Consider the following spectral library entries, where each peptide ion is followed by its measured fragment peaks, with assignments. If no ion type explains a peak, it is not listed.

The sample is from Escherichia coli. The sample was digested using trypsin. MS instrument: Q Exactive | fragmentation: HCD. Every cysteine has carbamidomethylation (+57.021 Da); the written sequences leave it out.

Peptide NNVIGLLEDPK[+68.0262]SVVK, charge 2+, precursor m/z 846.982
mass_to_charge=129.102, intensity=197, assignment=y(1)-18
mass_to_charge=130.087, intensity=47, assignment=y(1)-17
mass_to_charge=147.113, intensity=84, assignment=y(1)
mass_to_charge=201.100, intensity=43, assignment=a(2)
mass_to_charge=212.067, intensity=176, assignment=b(2)-17
mass_to_charge=229.093, intensity=1000, assignment=b(2)
mass_to_charge=246.182, intensity=45, assignment=y(2)
mass_to_charge=294.181, intensity=125, assignment=internal PK[+68.0262]
mass_to_charge=300.166, intensity=75, assignment=a(3)
mass_to_charge=311.136, intensity=109, assignment=b(3)-17
mass_to_charge=328.162, intensity=798, assignment=b(3)
mass_to_charge=381.214, intensity=57, assignment=internal PK[+68.0262]S
mass_to_charge=432.282, intensity=77, assignment=y(4)
mass_to_charge=441.248, intensity=41, assignment=b(4)
mass_to_charge=480.284, intensity=63, assignment=internal PK[+68.0262]SV
mass_to_charge=498.268, intensity=57, assignment=b(5)
mass_to_charge=579.355, intensity=48, assignment=internal PK[+68.0262]SVV
mass_to_charge=725.456, intensity=512, assignment=y(6)
mass_to_charge=840.484, intensity=73, assignment=y(7)
mass_to_charge=969.526, intensity=127, assignment=y(8)
mass_to_charge=1082.610, intensity=129, assignment=y(9)
mass_to_charge=1195.699, intensity=44, assignment=y(10)
mass_to_charge=1252.717, intensity=220, assignment=y(11)
mass_to_charge=1365.800, intensity=126, assignment=y(12)
How sure: firm, 99%